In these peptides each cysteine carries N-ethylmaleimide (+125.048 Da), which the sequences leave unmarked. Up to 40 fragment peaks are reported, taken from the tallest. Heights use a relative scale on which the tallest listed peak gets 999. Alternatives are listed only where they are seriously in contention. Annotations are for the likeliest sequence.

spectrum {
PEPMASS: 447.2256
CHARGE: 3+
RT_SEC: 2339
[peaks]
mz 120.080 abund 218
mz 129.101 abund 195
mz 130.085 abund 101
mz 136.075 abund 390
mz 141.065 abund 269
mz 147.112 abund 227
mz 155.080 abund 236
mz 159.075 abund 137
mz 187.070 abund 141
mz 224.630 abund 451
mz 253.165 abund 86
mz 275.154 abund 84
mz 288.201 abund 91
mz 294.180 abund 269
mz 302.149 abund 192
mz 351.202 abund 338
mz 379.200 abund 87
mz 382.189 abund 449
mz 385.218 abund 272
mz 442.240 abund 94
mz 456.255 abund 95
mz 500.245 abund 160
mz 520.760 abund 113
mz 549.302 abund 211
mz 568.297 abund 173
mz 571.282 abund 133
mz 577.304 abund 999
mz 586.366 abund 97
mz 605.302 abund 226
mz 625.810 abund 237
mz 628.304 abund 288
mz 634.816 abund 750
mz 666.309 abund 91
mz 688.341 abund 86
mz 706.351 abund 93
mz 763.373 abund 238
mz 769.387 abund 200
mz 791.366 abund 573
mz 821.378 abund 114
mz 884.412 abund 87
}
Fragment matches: 120.080: imm(F); 129.101: y1-H2O; 130.085: y1-NH3; 136.075: imm(Y); 147.112: y1; 155.080: internal PG; 159.075: a2; 187.070: b2; 224.630: y4^2; 275.154: y5^2; 294.180: y2; 302.149: internal PGF; 351.202: y3; 385.218: internal DLR; 442.240: internal LRDG; 456.255: b4; 500.245: internal DLRD; 520.760: y9^2; 549.302: y5; 568.297: y10-H2O^2; 571.282: b5; 577.304: y10^2; 625.810: y11-H2O^2; 628.304: b6; 634.816: y11^2; 763.373: a7; 769.387: y7; 791.366: b7; 884.412: y8
Call: ADLRDGYTPGFK [very high]
Calculated monoisotopic mass: 1338.6568 Da
Backbone bonds with an ion: 11 of 11
Precursor neutral mass: 1338.655 Da
Residues the ladder does not order: none

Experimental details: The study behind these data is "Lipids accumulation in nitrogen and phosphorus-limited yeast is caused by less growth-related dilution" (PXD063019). Species listed for the study: Yarrowia lipolytica and Rhodotorula toruloides. Conditions of this sample: strain: IFO0880; material: cells; method: label-free data-dependent acquisition, Orbitrap Fusion Lumos. Proteins were proteolysed with trypsin. Fragmented using HCD.